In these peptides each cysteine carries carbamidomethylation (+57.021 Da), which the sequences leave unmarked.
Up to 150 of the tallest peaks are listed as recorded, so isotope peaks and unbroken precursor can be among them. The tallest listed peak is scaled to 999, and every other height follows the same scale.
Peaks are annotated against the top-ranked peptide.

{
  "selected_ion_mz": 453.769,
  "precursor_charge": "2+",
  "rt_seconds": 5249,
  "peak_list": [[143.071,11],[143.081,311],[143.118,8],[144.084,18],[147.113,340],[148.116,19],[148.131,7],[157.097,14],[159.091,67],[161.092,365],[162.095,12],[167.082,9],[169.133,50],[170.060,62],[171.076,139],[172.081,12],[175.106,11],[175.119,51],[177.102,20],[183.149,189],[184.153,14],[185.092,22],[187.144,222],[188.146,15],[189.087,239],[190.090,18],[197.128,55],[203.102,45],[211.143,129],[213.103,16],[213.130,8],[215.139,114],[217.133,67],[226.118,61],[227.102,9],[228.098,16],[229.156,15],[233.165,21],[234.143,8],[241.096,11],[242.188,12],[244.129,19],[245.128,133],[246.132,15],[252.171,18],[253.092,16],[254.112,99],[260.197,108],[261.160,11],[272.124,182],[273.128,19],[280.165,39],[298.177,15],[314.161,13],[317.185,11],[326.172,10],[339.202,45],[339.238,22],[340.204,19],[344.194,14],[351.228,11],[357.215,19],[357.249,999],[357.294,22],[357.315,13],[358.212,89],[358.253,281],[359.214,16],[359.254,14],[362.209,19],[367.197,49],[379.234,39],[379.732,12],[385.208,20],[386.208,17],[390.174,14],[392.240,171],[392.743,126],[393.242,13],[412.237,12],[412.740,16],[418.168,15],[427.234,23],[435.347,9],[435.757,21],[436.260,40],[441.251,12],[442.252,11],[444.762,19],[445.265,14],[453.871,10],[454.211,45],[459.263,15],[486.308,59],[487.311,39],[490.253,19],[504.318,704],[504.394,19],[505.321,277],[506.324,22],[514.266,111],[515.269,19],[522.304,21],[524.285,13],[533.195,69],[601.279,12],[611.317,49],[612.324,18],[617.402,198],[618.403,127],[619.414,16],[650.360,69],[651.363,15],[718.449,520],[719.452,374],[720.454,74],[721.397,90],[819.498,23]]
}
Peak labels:
  147.113 y1
  260.197 y2
  357.249 y3
  504.318 y4
  617.402 y5
  718.449 y6
  819.498 y7
  189.087 b2
  242.188 y2-H2O
  339.238 y3-H2O
  486.308 y4-H2O
  171.076 b2-H2O
  272.124 b3-H2O
  385.208 b4-H2O
  161.092 a2
  444.762 p-H2O^2
  175.106 int. TT-CO
  183.149 int. PI-CO
  185.092 int. TT-H2O
  187.144 int. TI-CO
  197.128 int. TI-H2O
  203.102 int. TT
  211.143 int. PI
  215.139 int. TI
  217.133 int. FP-CO
  233.165 int. IF-CO
  245.128 int. FP
  261.160 int. IF
  344.194 int. TIF-H2O
  358.212 int. IFP
  362.209 int. TIF
  459.263 int. TIFP
  148.116 y1 iso1
  162.095 a2 iso1
  172.081 b2-H2O iso1
  184.153 int. PI-CO iso1
  188.146 int. TI-CO iso1
  190.090 b2 iso1
  246.132 int. FP iso1
  273.128 b3-H2O iso1
  359.214 int. IFP iso1
  445.265 p-H2O^2 iso1
  487.311 y4-H2O iso1
  505.321 y4 iso1
  506.324 y4 iso2
  618.403 y5 iso1
  719.452 y6 iso1
  720.454 y6 iso2
Suggested sequence: STTIFPIK, probability 0.99
PTMs: none
Calculated monoisotopic mass: 905.5222 Da
Explained intensity: 70%
Bond coverage: 7 of 7
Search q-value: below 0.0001
Measured neutral mass: 905.523 Da
Stretches of unproven order: none

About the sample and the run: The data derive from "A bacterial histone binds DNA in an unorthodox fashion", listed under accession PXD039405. The sample: organism: Bdellovibrio bacteriovorus; material: cells; extract: whole cell extract; method: Q Exactive, HCD, 120 min gradient. The protein sample was treated with trypsin for digestion. The data were collected using HCD fragmentation.